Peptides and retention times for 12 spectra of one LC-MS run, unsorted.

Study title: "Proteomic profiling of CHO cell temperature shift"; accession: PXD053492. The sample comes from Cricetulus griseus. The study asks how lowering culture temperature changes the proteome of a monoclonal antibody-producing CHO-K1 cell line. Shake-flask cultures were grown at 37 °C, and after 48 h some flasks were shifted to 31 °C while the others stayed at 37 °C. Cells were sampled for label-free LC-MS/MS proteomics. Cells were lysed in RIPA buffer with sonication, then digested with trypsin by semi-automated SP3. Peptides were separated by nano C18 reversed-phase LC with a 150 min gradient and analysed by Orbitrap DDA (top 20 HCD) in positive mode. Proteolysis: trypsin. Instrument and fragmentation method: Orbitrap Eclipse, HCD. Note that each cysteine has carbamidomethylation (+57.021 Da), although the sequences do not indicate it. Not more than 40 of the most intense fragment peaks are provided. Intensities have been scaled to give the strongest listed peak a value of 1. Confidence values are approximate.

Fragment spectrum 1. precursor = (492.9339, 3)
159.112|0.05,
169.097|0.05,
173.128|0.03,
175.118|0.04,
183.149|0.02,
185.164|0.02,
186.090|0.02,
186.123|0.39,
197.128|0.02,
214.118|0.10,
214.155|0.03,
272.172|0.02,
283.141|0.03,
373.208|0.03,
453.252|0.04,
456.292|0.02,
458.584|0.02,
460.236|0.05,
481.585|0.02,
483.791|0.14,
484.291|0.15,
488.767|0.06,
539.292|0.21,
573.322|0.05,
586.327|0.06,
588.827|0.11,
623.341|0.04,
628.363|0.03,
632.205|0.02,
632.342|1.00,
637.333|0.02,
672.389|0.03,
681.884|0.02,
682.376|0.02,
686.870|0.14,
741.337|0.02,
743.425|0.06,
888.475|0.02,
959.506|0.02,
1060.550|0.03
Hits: {"NVSVTAYRPLGGSR": 0.99}
Ion assignments: {"175.12": "y1", "186.12": "a2", "214.12": "b2", "283.14": "b3-H2O", "453.25": "y8^2", "488.77": "y9^2", "539.29": "y10^2", "586.33": "y6", "588.83": "y11^2", "623.34": "y12-H2O^2", "632.34": "y12^2", "959.51": "y9-NH3", "1060.55": "y10-NH3"}
RT: 50.6 min

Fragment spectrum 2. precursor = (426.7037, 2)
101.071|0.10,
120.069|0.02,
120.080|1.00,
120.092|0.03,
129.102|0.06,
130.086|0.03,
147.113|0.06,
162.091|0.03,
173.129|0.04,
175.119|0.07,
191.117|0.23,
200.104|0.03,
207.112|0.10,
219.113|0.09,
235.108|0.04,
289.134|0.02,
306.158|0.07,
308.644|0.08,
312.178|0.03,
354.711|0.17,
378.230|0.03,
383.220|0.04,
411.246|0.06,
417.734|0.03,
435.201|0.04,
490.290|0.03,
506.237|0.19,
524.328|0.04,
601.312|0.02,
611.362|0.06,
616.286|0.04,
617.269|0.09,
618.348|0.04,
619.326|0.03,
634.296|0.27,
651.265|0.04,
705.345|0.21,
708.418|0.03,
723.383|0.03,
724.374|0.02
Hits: {"FAQAEMR": 0.99}
Ion assignments: {"101.07": "immonium Q", "120.08": "immonium F", "175.12": "y1", "191.12": "a2", "200.10": "AQ internal", "219.11": "b2", "289.13": "y2-NH3", "306.16": "y2", "308.64": "y5-H2O^2", "435.20": "y3", "506.24": "y4", "616.29": "y5-H2O", "617.27": "y5-NH3", "634.30": "y5"}
RT: 32.4 min

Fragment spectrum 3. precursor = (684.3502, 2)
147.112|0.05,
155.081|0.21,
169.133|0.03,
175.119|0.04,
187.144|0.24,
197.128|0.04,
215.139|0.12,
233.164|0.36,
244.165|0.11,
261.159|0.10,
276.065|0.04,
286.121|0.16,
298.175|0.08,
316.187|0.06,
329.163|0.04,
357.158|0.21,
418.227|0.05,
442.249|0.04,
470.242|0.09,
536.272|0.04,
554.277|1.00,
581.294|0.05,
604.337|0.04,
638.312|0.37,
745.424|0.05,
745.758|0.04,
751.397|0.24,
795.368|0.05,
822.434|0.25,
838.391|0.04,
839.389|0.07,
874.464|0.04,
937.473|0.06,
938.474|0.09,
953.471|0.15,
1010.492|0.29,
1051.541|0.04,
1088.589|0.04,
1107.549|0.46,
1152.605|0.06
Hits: {"FLPGMAIGYSSPK": 0.99}
Ion assignments: {"147.11": "y1", "155.08": "PG internal", "233.16": "a2", "244.17": "y2", "261.16": "b2", "286.12": "PGM internal", "357.16": "PGMA internal", "418.23": "y4", "470.24": "PGMAI internal", "554.28": "y11^2", "581.29": "y5", "638.31": "y6", "751.40": "y7", "822.43": "y8", "953.47": "y9", "1010.49": "y10", "1107.55": "y11"}
RT: 84.8 min

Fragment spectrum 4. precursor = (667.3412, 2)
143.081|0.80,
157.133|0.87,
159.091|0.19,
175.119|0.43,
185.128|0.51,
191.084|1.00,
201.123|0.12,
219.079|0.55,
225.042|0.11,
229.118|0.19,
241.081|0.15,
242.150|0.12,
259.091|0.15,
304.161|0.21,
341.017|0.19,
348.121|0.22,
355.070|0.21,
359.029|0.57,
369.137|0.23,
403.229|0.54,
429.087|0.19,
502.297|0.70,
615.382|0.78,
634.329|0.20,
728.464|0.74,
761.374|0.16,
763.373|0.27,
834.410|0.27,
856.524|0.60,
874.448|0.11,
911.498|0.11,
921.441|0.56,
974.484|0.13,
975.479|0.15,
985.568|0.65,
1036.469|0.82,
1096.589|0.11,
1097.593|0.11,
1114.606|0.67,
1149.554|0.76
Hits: {"AILDSAETNLMR": 0.99}
Ion assignments: {"157.13": "a2", "175.12": "y1", "185.13": "b2", "634.33": "y5", "763.37": "y6", "834.41": "y7", "921.44": "y8", "1036.47": "y9", "1149.55": "y10"}
Probably mixed in: SMEEQLLVVER (2+, m/z 666.85): b2 219.08, y2 304.16, b3 348.12, y3 403.23, y4 502.30, y5 615.38, y6 728.46, y7 856.52, y8 985.57, y9 1114.61
RT: 79.9 min

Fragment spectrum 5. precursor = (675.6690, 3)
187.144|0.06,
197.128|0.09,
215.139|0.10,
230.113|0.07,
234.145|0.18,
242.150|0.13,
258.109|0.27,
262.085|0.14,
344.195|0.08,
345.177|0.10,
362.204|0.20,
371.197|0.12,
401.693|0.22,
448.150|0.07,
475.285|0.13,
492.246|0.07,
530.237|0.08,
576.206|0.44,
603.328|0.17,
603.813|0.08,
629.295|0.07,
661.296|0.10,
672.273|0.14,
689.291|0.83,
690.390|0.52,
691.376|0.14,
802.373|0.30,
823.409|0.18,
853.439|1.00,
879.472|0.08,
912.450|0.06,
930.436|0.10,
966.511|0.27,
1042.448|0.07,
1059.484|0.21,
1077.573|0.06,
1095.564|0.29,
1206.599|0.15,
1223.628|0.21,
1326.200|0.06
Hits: {"NM(ox)ADQIIQEIYSQIQSK": 0.99}
Ion assignments: {"230.11": "QE-CO internal", "234.15": "y2", "242.15": "QI internal", "258.11": "QE internal", "262.09": "b2", "344.20": "y3-H2O", "345.18": "y3-NH3", "362.20": "y3", "448.15": "b4", "475.29": "y4", "492.25": "IYSQ internal", "576.21": "b5", "603.81": "y10-NH3^2", "661.30": "a6", "672.27": "b6-NH3", "689.29": "b6", "802.37": "b7", "853.44": "y7", "930.44": "b8", "966.51": "y8", "1042.45": "b9-NH3", "1059.48": "b9", "1095.56": "y9", "1206.60": "y10-NH3", "1223.63": "y10"}
RT: 127.5 min

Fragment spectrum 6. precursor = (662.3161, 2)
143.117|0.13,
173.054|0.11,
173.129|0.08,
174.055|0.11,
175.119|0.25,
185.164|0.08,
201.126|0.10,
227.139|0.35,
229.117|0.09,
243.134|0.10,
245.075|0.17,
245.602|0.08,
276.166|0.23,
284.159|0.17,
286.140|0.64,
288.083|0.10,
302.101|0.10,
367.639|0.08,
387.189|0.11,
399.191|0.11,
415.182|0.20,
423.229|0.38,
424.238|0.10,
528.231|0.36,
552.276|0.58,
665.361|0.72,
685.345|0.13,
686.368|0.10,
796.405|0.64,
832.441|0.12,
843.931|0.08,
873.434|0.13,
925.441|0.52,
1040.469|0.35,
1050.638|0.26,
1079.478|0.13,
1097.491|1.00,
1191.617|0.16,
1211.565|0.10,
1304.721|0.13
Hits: {"(ac)-ALGDEMLEFTR": 0.99}
Ion assignments: {"173.05": "GD internal", "175.12": "y1", "227.14": "b2", "243.13": "LE internal", "245.08": "DE internal", "276.17": "y2", "284.16": "b3", "286.14": "LGD internal", "302.10": "GDE internal", "399.19": "b4", "415.18": "LGDE internal", "423.23": "y3", "528.23": "b5", "552.28": "y4", "665.36": "y5", "796.41": "y6", "925.44": "y7", "1040.47": "y8", "1079.48": "y9-H2O", "1097.49": "y9"}
RT: 125.8 min

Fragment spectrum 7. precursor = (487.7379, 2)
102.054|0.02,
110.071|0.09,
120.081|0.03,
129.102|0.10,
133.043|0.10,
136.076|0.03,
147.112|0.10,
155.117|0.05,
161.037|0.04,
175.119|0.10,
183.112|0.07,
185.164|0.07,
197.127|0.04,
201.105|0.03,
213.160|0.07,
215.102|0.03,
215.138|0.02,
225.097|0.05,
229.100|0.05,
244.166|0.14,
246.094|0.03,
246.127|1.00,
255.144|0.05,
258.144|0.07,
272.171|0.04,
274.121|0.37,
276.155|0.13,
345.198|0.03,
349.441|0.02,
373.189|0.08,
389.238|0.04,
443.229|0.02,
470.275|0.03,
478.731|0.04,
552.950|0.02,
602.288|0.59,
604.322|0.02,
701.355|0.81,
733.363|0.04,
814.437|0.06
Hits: {"CLVDGGTPR": 0.99}
Ion assignments: {"133.04": "a1", "175.12": "y1", "185.16": "LV-CO internal", "213.16": "LV internal", "215.10": "VD internal", "246.13": "a2", "255.14": "y2-NH3", "272.17": "y2", "274.12": "b2", "345.20": "a3", "373.19": "b3", "478.73": "parent-H2O^2", "602.29": "y6", "701.36": "y7", "814.44": "y8"}
RT: 37.8 min

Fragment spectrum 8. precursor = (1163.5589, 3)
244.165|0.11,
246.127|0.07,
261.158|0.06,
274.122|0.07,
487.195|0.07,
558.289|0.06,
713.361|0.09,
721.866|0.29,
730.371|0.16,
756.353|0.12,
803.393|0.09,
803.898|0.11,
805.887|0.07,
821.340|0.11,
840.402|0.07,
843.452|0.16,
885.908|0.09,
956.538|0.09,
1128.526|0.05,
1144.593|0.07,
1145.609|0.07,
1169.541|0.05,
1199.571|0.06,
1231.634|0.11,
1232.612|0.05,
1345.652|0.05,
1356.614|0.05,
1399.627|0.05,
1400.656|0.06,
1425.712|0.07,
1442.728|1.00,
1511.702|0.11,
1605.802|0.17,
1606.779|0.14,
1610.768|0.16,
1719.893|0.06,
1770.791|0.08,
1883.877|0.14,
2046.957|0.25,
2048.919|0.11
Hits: {"IFTSLEPEHDLNDVCLYPNSGMLLTANEAPK": 0.99}
Ion assignments: {"244.17": "y2", "246.13": "CL-CO internal", "261.16": "b2", "274.12": "CL internal", "487.20": "PNSGM internal", "558.29": "y5", "713.36": "y14-NH3^2", "721.87": "y14^2", "730.37": "y7", "756.35": "b13^2", "803.39": "y15^2", "803.90": "y15^2 13C", "805.89": "b14^2", "843.45": "y8", "885.91": "b15^2", "956.54": "y9", "1144.59": "y11", "1169.54": "b10", "1231.63": "y12", "1345.65": "y13", "1425.71": "y14-NH3", "1442.73": "y14", "1511.70": "b13", "1605.80": "y15", "1610.77": "b14", "1770.79": "b15", "1883.88": "b16", "2046.96": "b17"}
RT: 113.7 min

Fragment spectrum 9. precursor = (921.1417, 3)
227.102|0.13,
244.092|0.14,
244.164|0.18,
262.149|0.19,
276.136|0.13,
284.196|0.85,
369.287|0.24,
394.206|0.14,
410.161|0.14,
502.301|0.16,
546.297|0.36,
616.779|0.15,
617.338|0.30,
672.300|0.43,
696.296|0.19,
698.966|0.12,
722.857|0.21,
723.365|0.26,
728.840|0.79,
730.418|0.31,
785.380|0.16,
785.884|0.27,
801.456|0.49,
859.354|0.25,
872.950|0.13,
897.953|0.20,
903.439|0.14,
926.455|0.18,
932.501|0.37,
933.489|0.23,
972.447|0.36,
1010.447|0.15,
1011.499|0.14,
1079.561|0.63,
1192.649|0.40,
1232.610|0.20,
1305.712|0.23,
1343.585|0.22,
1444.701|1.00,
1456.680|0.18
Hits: {"HGGTVDEYLQDQLIIFMALANGISR": 0.90}
Ion assignments: {"244.09": "QD internal", "262.15": "y2", "546.30": "y5", "617.34": "y6", "672.30": "b12^2", "696.30": "b7", "728.84": "b13^2", "730.42": "y7", "785.38": "b14^2", "785.88": "b14^2 13C", "801.46": "y8", "859.35": "b8", "932.50": "y9", "972.45": "b9", "1079.56": "y10", "1192.65": "y11", "1305.71": "y12", "1343.59": "b12", "1456.68": "b13"}
RT: 140.4 min

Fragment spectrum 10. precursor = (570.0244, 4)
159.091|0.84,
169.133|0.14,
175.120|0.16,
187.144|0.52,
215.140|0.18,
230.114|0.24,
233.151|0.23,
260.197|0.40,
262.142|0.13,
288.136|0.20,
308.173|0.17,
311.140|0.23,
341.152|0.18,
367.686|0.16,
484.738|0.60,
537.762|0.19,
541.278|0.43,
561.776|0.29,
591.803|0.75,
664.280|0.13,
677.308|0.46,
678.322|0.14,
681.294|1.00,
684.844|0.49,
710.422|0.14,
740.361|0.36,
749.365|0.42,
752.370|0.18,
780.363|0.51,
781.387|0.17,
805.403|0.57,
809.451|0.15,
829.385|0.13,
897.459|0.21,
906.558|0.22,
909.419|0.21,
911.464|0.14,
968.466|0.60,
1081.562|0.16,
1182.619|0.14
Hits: {"VAHSNDGVEWTIYKEQGTDK": 0.99}
Ion assignments: {"159.09": "immonium W", "187.14": "TI-CO internal", "215.14": "TI internal", "262.14": "y2", "288.14": "WT internal", "308.17": "b3", "341.15": "b7^2", "484.74": "y8^2", "541.28": "y9^2", "591.80": "y10^2", "664.28": "b7-NH3", "677.31": "y6", "681.29": "b7", "684.84": "y11^2", "740.36": "y12-H2O^2", "749.37": "y12^2", "752.37": "a8", "780.36": "b8", "805.40": "y7", "909.42": "b9", "968.47": "y8", "1081.56": "y9", "1182.62": "y10"}
RT: 54.4 min

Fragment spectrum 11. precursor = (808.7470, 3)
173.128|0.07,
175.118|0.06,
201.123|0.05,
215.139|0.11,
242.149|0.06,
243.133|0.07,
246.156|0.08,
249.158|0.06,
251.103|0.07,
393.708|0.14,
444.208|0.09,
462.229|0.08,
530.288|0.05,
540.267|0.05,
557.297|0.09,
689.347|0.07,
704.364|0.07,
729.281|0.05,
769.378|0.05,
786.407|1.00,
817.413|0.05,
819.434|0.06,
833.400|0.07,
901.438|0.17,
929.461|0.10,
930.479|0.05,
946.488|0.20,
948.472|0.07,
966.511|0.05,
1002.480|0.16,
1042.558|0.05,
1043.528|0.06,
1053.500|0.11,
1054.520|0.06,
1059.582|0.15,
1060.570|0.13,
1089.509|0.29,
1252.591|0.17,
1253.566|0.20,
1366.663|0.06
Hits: {"LTDNIFLEILYSTDPNLSEAR": 0.99}
Ion assignments: {"173.13": "LS-CO internal", "175.12": "y1", "201.12": "LS internal", "215.14": "b2", "243.13": "LE internal", "246.16": "y2", "251.10": "YS internal", "393.71": "y7^2", "444.21": "b4", "462.23": "y4", "540.27": "b5-NH3", "557.30": "b5", "689.35": "y6", "704.36": "b6", "769.38": "y7-NH3", "786.41": "y7", "901.44": "y8", "929.46": "b8-NH3", "946.49": "b8", "1002.48": "y9", "1042.56": "b9-NH3", "1059.58": "b9", "1089.51": "y10", "1252.59": "y11"}
RT: 139.6 min

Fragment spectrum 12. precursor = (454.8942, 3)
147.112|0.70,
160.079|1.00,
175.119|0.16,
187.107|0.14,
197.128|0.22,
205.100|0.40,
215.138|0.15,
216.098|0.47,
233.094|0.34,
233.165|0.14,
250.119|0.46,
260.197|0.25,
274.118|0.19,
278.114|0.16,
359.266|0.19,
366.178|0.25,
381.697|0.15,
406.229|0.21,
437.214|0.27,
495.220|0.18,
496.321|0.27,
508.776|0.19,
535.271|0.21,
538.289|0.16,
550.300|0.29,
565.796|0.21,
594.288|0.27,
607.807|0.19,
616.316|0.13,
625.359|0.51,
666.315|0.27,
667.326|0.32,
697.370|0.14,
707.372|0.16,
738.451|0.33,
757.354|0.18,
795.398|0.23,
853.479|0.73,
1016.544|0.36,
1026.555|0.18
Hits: {"MTNYDIEHVIK": 0.99}
Ion assignments: {"147.11": "y1", "205.10": "a2", "216.10": "TN internal", "233.09": "b2", "250.12": "NY-CO internal", "260.20": "y2", "278.11": "NY internal", "359.27": "y3", "366.18": "EHV internal", "495.22": "DIEH internal", "496.32": "y4", "508.78": "y8^2", "565.80": "y9^2", "607.81": "y10-NH3^2", "616.32": "y10^2", "625.36": "y5", "738.45": "y6", "853.48": "y7", "1016.54": "y8"}
RT: 63.3 min